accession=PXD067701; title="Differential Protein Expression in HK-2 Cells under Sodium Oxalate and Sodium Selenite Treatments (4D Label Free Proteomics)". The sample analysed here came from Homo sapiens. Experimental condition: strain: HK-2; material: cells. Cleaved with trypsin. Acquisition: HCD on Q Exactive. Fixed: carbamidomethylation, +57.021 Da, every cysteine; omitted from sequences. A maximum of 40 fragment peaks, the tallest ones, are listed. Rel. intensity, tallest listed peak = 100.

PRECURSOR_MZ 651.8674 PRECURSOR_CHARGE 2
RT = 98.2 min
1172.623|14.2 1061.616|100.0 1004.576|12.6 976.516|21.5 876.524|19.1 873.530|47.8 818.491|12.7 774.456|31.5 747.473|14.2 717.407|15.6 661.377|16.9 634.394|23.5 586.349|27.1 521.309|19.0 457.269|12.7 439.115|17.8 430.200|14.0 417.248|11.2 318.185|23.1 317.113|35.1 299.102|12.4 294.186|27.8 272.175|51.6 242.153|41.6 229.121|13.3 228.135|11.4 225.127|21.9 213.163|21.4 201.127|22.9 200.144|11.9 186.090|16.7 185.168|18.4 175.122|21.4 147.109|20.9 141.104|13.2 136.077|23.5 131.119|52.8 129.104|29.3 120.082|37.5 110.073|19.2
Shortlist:
- DSNIVIMLVGNK, 0.90
Peptide ends: one end was not made by the enzyme
Stretches of unproven order: D1-N3, M7-L8, G10-K12
Labelled peaks:
mz,ion
129.10,y1-H2O+
299.10,b3-H2O+
317.11,b3+
318.19,y3+
417.25,y4+
430.20,b4+
661.38,y6+
774.46,y7+
873.53,y8+